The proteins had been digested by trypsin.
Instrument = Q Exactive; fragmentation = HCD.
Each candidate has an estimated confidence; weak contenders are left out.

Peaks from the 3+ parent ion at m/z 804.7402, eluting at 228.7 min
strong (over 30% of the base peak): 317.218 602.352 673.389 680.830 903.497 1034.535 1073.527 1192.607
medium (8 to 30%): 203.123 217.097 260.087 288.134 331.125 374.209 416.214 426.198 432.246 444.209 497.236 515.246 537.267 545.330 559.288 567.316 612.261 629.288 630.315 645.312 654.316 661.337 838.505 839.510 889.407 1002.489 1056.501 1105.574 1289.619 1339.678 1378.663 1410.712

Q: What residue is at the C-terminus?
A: The residue is lysine (K).

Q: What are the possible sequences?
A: SGDALANPYLAFSAMVMAGLDGIK, confident

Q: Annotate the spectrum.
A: 602.352: y6, 673.389: y7, 903.497: y9, 1034.535: y10, 1073.527: b11, 317.218: y3, 1192.607: y12, 515.246: b6, 331.125: b4, 444.209: b5, 1105.574: y11, 629.288: b7, 260.087: b3, 1002.489: b10, 612.261: b7-NH3, 432.246: y4, 889.407: b9, 1339.678: y13, 416.214: a5, 426.198: b5-H2O, 1378.663: b14, 1289.619: b13-H2O, 545.330: y5, 497.236: b6-H2O, 661.337: y13-H2O++, 1056.501: b11-NH3, 1410.712: y14, 374.209: int PYL

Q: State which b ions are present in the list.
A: b3, b4, b5, b6, b7, b9, b10, b11 and b14.

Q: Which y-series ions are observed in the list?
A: y3, y4, y5, y6, y7, y9, y10, y11, y12, y13 and y14.

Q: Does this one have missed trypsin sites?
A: No, none.